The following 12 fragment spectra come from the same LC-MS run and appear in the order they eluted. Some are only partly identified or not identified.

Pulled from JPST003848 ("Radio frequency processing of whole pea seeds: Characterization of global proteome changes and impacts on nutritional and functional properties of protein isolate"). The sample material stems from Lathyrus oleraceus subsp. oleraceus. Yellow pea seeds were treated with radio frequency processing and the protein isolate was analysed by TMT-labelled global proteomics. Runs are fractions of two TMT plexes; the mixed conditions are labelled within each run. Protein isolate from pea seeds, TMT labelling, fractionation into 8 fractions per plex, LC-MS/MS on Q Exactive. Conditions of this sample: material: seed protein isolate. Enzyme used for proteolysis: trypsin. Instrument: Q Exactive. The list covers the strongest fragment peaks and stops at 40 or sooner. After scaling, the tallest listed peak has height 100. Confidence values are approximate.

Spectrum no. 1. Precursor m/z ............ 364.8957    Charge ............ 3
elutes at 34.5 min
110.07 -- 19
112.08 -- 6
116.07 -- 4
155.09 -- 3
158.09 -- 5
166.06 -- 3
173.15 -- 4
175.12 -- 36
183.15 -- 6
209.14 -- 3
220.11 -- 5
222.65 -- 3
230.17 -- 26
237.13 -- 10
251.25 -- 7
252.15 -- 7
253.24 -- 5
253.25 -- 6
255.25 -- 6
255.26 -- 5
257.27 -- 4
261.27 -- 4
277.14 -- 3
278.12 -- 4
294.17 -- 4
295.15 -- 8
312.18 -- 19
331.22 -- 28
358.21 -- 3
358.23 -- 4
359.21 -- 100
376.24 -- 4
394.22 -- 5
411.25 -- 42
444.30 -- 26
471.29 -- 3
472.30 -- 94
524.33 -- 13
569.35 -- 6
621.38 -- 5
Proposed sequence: no reliable match

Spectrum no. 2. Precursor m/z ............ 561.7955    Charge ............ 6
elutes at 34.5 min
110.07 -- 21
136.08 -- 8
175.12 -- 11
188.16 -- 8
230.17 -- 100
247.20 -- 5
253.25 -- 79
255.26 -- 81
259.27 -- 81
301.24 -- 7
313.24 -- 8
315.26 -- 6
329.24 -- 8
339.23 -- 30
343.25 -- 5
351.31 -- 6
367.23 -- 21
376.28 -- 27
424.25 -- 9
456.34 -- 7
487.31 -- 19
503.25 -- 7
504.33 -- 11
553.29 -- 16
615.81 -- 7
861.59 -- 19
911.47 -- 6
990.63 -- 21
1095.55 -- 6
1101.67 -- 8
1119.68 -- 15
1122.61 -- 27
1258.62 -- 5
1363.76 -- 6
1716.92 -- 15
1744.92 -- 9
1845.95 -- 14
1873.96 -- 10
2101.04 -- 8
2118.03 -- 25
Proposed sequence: [TMT6plex]-HGEW[Oxidation]RPSYEK[TMT6plex]EEDEEEK[TMT6plex]QK[TMT6plex] [70%]; else another sequence or form [30%]
Fragment ions:
110.07: H immonium
136.08: Y immonium
230.17: whole tag
339.23: a1
367.23: b1
376.28: y1
424.25: b2
487.31: y2-17
504.33: y2
553.29: b3
861.59: y3
911.47: b5
990.63: y4
1095.55: b7
1101.67: y5-18
1119.68: y5
1258.62: b8
1363.76: y7
1716.92: a10
1744.92: b10
1873.96: b11
2118.03: b13

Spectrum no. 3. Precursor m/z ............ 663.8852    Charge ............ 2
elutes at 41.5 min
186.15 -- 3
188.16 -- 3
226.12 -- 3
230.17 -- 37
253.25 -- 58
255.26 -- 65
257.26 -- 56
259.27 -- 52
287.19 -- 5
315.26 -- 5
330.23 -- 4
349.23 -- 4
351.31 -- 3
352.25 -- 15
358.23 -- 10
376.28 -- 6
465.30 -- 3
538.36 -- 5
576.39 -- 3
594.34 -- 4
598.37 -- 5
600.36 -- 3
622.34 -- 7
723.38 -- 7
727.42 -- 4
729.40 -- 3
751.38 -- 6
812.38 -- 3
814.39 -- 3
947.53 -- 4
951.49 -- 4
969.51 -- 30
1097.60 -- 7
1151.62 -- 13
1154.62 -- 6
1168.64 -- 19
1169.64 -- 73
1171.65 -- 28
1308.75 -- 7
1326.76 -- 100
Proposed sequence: [TMT6plex]-QLEELSK[TMT6plex] + a sodium ion in place of a proton (+21.982 Da) (site open) [20%]; else [TMT6plex]-QIEELSK[TMT6plex], carrying a sodium ion in place of a proton (+21.982 Da) at an undetermined site [20%]; else another sequence or form [60%]
Fragment ions, taking the likeliest candidate:
230.17: whole tag
330.23: a1
358.23: b1
376.28: y1
576.39: y3
600.36: b3
723.38: a4
727.42: y4
751.38: b4
951.49: b6
1326.76: precursor

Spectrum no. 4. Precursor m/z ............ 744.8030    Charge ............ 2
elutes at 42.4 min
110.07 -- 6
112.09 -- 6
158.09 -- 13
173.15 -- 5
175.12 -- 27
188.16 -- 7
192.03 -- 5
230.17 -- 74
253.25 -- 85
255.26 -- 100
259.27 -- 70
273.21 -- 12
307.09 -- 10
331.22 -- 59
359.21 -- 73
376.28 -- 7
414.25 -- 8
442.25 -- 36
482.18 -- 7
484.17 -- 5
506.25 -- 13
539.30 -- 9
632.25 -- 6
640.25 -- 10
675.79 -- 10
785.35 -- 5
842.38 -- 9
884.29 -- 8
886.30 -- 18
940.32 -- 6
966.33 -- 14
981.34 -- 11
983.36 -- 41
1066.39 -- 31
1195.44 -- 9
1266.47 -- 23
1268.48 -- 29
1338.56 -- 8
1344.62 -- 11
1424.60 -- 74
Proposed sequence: [+229.1629]-EM[+15.9949]PPC[+45.9877]GTSAC[+45.9877]R [90%]
Fragment ions:
112.09: R-17 immonium
158.09: y1-17
175.12: y1
230.17: whole tag
307.09: y2-17
331.22: a1
359.21: b1
442.25: b2-64
482.18: y4
506.25: b2
539.30: b3-64
640.25: y6
785.35: b5-64
842.38: b6-64
886.30: y8
966.33: y9-17
983.36: y9
1066.39: y10-64

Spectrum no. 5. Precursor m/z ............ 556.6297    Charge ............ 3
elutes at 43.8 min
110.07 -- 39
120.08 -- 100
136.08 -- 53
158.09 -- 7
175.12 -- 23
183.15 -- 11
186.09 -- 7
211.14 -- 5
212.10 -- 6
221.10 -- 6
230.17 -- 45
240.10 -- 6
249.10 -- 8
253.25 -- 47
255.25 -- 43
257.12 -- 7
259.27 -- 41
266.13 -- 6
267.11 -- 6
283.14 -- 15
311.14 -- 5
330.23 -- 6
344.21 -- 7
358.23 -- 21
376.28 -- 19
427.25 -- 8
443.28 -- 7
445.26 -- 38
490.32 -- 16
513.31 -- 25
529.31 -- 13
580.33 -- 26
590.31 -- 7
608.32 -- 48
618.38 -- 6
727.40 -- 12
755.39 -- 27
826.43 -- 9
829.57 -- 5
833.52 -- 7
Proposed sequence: [TMT6plex]-QSYFANAQP[Oxidation]LQR [65%]; else another sequence or form [35%]
Fragment ions:
120.08: F immonium
136.08: Y immonium
158.09: y1-17
175.12: y1
186.09: internal-AN
230.17: whole tag
257.12: internal-ANA
283.14: internal-YF-28
311.14: internal-YF
330.23: a1
358.23: b1
427.25: b2-18
445.26: b2
529.31: y4
580.33: a3
590.31: b3-18
608.32: b3
727.40: a4
755.39: b4
826.43: b5

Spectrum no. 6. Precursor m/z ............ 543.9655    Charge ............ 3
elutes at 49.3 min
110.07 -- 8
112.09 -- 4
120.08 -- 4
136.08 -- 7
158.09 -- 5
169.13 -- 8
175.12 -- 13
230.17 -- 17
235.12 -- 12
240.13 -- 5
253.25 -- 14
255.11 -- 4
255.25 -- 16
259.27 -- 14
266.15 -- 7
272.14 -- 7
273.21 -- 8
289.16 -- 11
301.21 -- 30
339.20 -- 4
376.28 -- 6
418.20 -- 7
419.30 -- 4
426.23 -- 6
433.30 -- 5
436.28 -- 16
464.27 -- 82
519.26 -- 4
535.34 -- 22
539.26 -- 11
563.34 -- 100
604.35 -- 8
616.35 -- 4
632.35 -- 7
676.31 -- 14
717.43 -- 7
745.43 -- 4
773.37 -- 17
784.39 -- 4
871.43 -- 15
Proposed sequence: [TMT6plex]-AYVPVSAN[Ammonia-loss]VVENR [65%]; else another sequence or form [35%]
Fragment ions:
112.09: R-17 immonium
136.08: Y immonium
158.09: y1-17
175.12: y1
230.17: whole tag
272.14: y2-17
273.21: a1
289.16: y2
301.21: b1
418.20: y3
436.28: a2
464.27: b2
535.34: a3
563.34: b3
616.35: y5
784.39: y7
871.43: y8

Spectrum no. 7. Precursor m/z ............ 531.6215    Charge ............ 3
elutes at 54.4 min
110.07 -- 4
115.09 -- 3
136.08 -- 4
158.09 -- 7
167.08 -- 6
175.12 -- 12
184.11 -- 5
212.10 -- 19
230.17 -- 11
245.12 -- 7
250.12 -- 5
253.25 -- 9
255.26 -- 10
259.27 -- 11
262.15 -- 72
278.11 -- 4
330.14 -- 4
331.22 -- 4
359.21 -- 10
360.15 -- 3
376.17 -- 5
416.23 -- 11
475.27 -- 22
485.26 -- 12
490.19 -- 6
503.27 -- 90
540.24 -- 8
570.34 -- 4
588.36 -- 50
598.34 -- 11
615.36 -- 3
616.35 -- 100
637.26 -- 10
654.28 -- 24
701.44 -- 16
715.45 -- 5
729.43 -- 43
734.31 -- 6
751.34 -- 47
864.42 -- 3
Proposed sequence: [TMT6plex]-EGSLLLPNYN[Deamidated]SR [99%]
Fragment ions:
136.08: Y immonium
158.09: y1-17
175.12: y1
184.11: internal-PN-28
212.10: internal-PN
230.17: whole tag
245.12: y2-17
250.12: internal-NY-28
262.15: y2
278.11: internal-NY
331.22: a1
359.21: b1
360.15: y3-17
376.17: y6(2+)
416.23: b2
475.27: a3
485.26: b3-18
490.19: internal-PNYN[Deamidated]
503.27: b3
540.24: y4
588.36: a4
598.34: b4-18
616.35: b4
637.26: y5-17
654.28: y5
701.44: a5
729.43: b5
734.31: y6-17
751.34: y6
864.42: y7

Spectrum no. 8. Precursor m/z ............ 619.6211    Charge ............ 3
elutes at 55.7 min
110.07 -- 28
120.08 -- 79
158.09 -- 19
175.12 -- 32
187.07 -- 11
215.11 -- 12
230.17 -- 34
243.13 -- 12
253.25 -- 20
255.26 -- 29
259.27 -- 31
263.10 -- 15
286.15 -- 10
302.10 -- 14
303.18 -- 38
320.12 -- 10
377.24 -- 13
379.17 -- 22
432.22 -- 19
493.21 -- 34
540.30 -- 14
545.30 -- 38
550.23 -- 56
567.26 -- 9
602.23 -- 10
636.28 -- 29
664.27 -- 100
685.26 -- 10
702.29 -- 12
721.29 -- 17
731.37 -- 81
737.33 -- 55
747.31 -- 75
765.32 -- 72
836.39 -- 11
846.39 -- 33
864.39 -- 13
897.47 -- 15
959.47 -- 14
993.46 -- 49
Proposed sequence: [+229.1629]-C[+45.9877]NGNTVFDGELEAGR [90%]
Fragment ions:
120.08: F immonium
158.09: y1-17
175.12: y1
187.07: internal-GE
215.11: y2-17
230.17: whole tag
243.13: internal-EL
263.10: internal-FD
286.15: y3-17
302.10: internal-DGE
303.18: y3
320.12: internal-FDG
379.17: b1
432.22: y4
493.21: b2
545.30: y5
550.23: b3
636.28: a4
664.27: b4
731.37: y7
737.33: a5
747.31: b5-18
765.32: b5
836.39: a6
846.39: y8
864.39: b6
993.46: y9

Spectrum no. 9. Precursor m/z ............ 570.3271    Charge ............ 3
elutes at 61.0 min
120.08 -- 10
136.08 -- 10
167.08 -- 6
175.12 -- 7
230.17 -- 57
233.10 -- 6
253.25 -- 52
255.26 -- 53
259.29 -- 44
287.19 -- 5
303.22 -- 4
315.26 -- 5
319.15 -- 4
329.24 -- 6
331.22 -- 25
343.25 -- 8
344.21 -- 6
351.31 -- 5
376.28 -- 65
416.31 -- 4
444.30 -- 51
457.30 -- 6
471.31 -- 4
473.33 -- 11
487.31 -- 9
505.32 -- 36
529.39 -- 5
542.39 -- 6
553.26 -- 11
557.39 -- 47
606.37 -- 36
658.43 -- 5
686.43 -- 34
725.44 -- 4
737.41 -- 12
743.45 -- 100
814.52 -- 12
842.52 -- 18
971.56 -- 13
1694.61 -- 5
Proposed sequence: [TMT6plex]-TLLEGVEMTEK[TMT6plex] with an M+1 precursor [99%]
Fragment ions:
230.17: whole tag
233.10: internal-MT
303.22: a1
331.22: b1
376.28: y1
416.31: a2
444.30: b2
487.31: y2-18
505.32: y2
529.39: a3
557.39: b3
606.37: y3
658.43: a4
686.43: b4
725.44: b5-18
737.41: y4
743.45: b5
814.52: a6
842.52: b6
971.56: b7

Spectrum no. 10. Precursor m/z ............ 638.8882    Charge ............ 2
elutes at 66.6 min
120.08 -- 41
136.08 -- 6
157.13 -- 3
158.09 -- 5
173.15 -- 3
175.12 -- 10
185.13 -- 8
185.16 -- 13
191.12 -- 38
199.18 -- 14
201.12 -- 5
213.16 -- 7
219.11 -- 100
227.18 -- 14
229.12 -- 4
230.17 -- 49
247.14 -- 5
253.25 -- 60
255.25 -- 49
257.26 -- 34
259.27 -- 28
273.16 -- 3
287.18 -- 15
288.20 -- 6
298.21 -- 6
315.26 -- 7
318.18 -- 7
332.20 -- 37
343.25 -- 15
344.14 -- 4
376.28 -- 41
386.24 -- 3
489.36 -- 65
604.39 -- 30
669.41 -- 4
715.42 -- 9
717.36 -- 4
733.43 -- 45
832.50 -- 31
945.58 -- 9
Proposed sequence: FALLVEDLK[TMT6plex] [99%]
Fragment ions:
120.08: F immonium
157.13: internal-AL-28
185.13: internal-AL
185.16: internal-LV-28
191.12: a2
199.18: internal-LL-28
201.12: internal-VE-28
213.16: internal-LV
219.11: b2
227.18: internal-LL
229.12: internal-VE
230.17: whole tag
298.21: internal-ALL
332.20: b3
344.14: internal-VED
376.28: y1
489.36: y2
604.39: y3
715.42: y4-18
733.43: y4
832.50: y5
945.58: y6

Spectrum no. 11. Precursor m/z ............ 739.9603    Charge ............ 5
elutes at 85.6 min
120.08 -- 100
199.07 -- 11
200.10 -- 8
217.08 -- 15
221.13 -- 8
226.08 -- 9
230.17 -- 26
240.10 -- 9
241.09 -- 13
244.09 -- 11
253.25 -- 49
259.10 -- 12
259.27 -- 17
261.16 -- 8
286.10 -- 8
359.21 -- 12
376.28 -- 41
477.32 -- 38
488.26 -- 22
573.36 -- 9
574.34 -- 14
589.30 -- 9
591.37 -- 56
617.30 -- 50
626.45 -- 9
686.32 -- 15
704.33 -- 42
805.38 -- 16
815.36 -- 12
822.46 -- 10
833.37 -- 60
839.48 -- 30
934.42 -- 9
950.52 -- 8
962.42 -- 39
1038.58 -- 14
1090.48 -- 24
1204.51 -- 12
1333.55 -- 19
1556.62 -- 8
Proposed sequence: [TMT6plex]-EEESEEQNEGNSVLSGFNVEFLAHSLNTK[TMT6plex] [90%]
Fragment ions:
120.08: F immonium
199.07: internal-ES-18
217.08: internal-ES
226.08: internal-NE-18
230.17: whole tag
244.09: internal-NE
261.16: internal-FL
359.21: b1
376.28: y1
477.32: y2
488.26: b2
573.36: y3-18
574.34: y3-17
589.30: a3
591.37: y3
617.30: b3
686.32: b4-18
704.33: b4
805.38: a5
815.36: b5-18
833.37: b5
934.42: a6
962.42: b6
1090.48: b7
1204.51: b8
1333.55: b9

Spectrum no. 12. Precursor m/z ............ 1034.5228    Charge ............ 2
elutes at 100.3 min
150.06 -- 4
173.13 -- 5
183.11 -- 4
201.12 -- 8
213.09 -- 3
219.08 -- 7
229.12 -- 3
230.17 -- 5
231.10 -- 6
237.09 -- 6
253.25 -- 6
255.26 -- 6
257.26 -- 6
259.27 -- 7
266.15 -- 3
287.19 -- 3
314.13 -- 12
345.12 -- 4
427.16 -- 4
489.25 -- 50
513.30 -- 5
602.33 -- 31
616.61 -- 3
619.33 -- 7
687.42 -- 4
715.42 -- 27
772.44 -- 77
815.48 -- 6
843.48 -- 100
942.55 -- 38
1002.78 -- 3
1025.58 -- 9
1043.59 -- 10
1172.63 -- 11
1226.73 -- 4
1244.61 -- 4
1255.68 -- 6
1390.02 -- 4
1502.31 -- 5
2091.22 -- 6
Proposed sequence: [TMT6plex]-GSDILGAVTETVSDIGSSM [99%]
Fragment ions:
150.06: y1
173.13: internal-VT-28
183.11: internal-VT-18
201.12: internal-VT
213.09: internal-TE-18
219.08: y2-18
229.12: internal-DI
230.17: whole tag
231.10: internal-TE
237.09: y2
287.19: b1
489.25: b3
602.33: b4
687.42: a5
715.42: b5
772.44: b6
815.48: a7
843.48: b7
942.55: b8
1025.58: b9-18
1043.59: b9
1172.63: b10
1255.68: b11-18